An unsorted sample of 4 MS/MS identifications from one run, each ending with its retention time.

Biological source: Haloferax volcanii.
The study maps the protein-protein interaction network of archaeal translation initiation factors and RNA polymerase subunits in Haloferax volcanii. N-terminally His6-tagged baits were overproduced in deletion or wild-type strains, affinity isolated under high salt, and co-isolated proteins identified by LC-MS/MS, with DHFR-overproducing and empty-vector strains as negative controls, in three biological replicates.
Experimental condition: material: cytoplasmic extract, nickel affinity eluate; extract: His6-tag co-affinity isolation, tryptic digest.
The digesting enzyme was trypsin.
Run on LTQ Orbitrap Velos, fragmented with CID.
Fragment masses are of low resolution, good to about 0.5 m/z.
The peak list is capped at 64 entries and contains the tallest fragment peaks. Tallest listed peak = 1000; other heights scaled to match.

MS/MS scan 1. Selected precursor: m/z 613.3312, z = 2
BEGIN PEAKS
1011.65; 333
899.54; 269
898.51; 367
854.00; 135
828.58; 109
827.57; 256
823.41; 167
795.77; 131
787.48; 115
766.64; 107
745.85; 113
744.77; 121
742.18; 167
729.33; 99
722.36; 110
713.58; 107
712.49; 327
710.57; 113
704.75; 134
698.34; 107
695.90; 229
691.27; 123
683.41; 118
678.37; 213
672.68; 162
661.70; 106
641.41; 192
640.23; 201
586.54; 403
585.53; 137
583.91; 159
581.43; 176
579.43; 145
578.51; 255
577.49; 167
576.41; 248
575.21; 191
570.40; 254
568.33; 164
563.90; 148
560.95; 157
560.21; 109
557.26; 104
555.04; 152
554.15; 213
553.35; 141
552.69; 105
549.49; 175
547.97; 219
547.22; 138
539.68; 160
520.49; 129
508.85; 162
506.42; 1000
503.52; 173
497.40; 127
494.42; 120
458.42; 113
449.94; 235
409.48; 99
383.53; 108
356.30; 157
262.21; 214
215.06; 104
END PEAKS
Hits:
- TLLADAHIESR (99%)
Fragment matches: 262.21: y2 | 449.94: y8^2+ | 506.42: y9^2+ | 641.41: y5 | 712.49: y6 | 713.58: y6 isotope | 827.57: y7 | 828.58: y7 isotope | 898.51: y8 | 899.54: y8 isotope | 1011.65: y9
Recorded at 52.7 min

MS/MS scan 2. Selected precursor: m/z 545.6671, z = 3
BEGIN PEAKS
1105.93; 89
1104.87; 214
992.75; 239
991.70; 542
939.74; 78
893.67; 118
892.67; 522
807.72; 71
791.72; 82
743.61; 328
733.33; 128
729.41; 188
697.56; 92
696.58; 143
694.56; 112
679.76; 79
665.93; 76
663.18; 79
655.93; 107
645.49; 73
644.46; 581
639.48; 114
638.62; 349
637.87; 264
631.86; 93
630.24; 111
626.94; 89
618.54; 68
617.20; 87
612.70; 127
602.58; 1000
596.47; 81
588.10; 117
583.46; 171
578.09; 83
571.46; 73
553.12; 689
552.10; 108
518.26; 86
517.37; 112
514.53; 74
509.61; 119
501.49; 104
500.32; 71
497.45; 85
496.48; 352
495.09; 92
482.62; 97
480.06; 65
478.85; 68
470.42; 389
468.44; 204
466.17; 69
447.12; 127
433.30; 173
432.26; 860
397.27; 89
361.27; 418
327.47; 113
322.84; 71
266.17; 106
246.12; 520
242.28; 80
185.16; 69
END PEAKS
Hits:
- VAALLDLPVVLVADAR (99%)
Fragment matches: 242.28: b3 | 246.12: y2 | 322.84: y6^2+ | 361.27: y3 | 397.27: b8^2+ | 432.26: y4 | 433.30: y4 isotope | 447.12: b9^2+ | 468.44: b5 | 470.42: y9^2+ | 496.48: b10^2+ | 553.12: b11^2+ | 583.46: b6 | 602.58: b12^2+ | 637.87: b13^2+ | 644.46: y6 | 645.49: y6 isotope | 696.58: b7 | 733.33: y14^2+ | 743.61: y7 | 892.67: b9 | 893.67: b9 isotope | 939.74: y9 | 991.70: b10 | 992.75: b10 isotope | 1104.87: b11 | 1105.93: b11 isotope
Recorded at 136.3 min

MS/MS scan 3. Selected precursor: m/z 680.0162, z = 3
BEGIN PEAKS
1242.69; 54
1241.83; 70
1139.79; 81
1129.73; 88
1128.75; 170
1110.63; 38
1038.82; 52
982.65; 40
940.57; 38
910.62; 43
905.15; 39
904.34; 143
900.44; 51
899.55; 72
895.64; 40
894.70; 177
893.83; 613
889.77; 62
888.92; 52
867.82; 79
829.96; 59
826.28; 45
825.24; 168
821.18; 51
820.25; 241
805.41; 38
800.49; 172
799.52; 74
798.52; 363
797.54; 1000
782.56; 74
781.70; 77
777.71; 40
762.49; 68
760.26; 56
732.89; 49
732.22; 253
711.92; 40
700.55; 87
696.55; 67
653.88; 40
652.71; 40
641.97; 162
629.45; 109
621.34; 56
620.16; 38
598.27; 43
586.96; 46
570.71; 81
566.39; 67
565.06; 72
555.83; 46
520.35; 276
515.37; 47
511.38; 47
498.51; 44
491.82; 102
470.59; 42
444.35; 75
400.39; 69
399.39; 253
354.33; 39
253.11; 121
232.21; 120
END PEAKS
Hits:
- DHFDTALVTGALPAGKPDGR (99%)
Fragment matches: 232.21: y2 | 253.11: b2 | 399.39: y8^2+ | 444.35: y4 | 515.37: b4 | 570.71: y12^2+ | 598.27: b5-18 | 620.16: y13^2+ | 621.34: b12^2+ | 629.45: y6 | 641.97: y19^3+ | 700.55: y7 | 762.49: y16^2+ | 797.54: y8 | 798.52: y8 isotope | 800.49: b7 | 820.25: y17^2+ | 893.83: y18^2+ | 899.55: b8 | 900.44: b8 isotope | 904.34: b18^2+ | 910.62: y9 | 982.65: b9-18 | 1038.82: y11 | 1110.63: b11-18 | 1128.75: b11 | 1129.73: b11 isotope | 1139.79: y12 | 1241.83: b12 | 1242.69: b12 isotope
Recorded at 79.9 min

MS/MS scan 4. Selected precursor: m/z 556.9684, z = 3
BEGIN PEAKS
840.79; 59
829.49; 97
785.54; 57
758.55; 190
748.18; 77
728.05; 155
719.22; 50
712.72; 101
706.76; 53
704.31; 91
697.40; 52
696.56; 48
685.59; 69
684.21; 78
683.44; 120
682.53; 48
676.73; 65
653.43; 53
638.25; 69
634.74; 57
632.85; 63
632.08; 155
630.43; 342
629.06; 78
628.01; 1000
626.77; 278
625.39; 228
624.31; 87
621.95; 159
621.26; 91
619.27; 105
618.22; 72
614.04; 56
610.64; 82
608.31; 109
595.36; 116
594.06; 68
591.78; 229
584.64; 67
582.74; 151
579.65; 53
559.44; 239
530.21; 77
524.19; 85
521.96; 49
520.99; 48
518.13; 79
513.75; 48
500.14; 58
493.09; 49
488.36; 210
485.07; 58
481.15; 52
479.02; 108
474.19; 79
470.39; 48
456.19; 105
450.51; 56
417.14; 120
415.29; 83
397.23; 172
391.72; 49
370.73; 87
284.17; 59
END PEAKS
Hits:
- ITSLPAEQAQAAALER (99%)
Fragment matches: 397.23: b4-18 | 415.29: b4 or y8^2+ | 417.14: y3 | 488.36: y4 | 559.44: y5 | 591.78: b12^2+ | 626.77: b13^2+ | 628.01: y12^2+ | 630.43: y6 | 683.44: b14^2+ | 728.05: y14^2+ | 758.55: y7 | 829.49: y8
Recorded at 69.6 min